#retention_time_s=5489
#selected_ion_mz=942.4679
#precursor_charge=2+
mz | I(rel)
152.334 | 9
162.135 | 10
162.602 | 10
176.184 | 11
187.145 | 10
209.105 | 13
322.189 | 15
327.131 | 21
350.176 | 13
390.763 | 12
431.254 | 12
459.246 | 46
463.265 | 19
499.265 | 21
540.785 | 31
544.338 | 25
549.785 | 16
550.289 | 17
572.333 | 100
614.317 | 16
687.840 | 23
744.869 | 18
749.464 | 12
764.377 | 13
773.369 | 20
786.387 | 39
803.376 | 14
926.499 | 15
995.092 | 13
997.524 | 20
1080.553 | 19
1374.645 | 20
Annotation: 209.105 b2, 322.189 b3, 431.254 a4, 459.246 b4, 499.265 b9 2+, 540.785 b10-H2O 2+, 544.338 a5, 549.785 b10 2+, 550.289 b10 2+ 13C, 572.333 b5, 614.317 b11-H2O 2+, 687.840 b12 2+, 744.869 b13 2+, 773.369 y13-NH3 2+, 786.387 b14-H2O 2+, 926.499 b8, 997.524 b9, 1080.553 b10-H2O
Best match: HALHIPQEATFENTLY
Confidence: 99%
Lower-ranked matches: none close
Modified residues: none | Monoisotopic mass: 1882.9214 Da | Precursor mass error: -0.1 ppm | Bond coverage: 9 of 15 | Protein's organism: Mus musculus | Peptide ends: one end was not made by the enzyme

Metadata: The material is from Mus musculus. Protease used: trypsin. Acquired on Orbitrap Exploris 480 with HCD.